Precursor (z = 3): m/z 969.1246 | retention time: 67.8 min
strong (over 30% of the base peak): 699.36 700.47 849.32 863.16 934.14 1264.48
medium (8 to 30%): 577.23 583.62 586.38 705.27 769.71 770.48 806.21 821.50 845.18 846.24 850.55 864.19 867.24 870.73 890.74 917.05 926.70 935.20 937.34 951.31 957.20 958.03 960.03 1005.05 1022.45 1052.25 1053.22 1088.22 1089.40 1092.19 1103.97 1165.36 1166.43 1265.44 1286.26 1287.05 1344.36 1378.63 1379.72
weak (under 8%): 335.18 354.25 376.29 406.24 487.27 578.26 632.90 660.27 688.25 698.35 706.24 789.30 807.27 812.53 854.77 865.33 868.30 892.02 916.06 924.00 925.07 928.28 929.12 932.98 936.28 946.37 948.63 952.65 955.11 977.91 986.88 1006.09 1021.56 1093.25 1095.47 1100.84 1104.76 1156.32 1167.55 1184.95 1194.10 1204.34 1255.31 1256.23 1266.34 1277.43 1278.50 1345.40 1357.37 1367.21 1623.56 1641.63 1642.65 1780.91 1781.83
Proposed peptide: [TMT6plex]-EQVLPAGQIVNC[Carbamidomethyl]DC[Carbamidomethyl]SAAGTQGNAC[Carbamidomethyl]R
Confidence in the match: 0.99
Could also be: none found
Mods: a TMT 6/10/11-plex tag on the N-terminus, carbamidomethylation on C12, carbamidomethylation on C14 and carbamidomethylation on C24; Calculated monoisotopic mass: 2904.3480 Da; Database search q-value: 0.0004; Species: Homo sapiens; Neutral mass: 2904.352 Da
Fragment matches: [(577.23, "y5"), (705.27, "y6"), (806.21, "y7"), (863.16, "y8"), (934.14, "y9"), (1005.05, "y10"), (1092.19, "y11"), (1367.21, "y13"), (821.50, "y15++"), (870.73, "y16++"), (1103.97, "y21++"), (487.27, "b2"), (586.38, "b3"), (699.36, "b4"), (867.24, "b6"), (1052.25, "b8"), (1264.48, "b10"), (1378.63, "b11"), (769.71, "b12++"), (951.31, "b15++"), (1022.45, "b17++"), (1100.84, "b19++"), (1286.26, "b23++"), (845.18, "y8-H2O"), (849.32, "b6-H2O"), (1165.36, "b9 or b20++"), (578.26, "y5 M+1"), (700.47, "b4 M+1"), (706.24, "y6 M+1"), (807.27, "y7 M+1"), (864.19, "y8 M+1"), (868.30, "b6 M+1"), (935.20, "y9 M+1"), (1006.09, "y10 M+1"), (1053.22, "b8 M+1"), (1093.25, "y11 M+1"), (1265.44, "b10 M+1"), (1379.72, "b11 M+1")]

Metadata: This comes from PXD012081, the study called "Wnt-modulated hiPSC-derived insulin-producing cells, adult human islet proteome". The sample was sourced from Homo sapiens. The protein sample was treated with trypsin for digestion. The fragmentation method was CID, and the measurements were made on Orbitrap Fusion. The fragment scans are low resolution (about ±0.5 m/z).